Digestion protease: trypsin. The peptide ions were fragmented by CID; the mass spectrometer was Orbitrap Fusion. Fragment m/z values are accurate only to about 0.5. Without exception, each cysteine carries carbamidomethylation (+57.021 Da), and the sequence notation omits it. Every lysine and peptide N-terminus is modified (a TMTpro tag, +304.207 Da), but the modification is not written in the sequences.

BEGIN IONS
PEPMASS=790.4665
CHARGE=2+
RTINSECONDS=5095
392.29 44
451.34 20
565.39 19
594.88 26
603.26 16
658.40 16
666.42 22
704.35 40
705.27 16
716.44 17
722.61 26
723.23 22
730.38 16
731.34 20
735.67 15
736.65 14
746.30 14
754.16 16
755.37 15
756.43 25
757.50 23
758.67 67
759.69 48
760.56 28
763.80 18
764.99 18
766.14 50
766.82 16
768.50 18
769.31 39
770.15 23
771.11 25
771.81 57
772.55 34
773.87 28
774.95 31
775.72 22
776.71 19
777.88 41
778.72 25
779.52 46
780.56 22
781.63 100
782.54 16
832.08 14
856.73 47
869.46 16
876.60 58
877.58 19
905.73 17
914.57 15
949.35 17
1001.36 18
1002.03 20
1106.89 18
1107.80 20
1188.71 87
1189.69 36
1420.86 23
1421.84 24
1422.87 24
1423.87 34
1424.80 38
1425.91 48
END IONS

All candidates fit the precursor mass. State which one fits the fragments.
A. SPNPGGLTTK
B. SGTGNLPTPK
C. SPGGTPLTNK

The answer is SPGGTPLTNK, option C.

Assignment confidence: 99%
What each peak is:
ion	m/z
prec-18^2	781.63
y9	1188.71
y5	876.60
y4	779.52
b1	392.29
b5	704.35
y9 iso1	1189.69
y9^2	594.88
y4 iso1	780.56
y3	666.42
y1	451.34
y5 iso1	877.58
y2	565.39
b5 iso1	705.27
b4	603.26
b7	914.57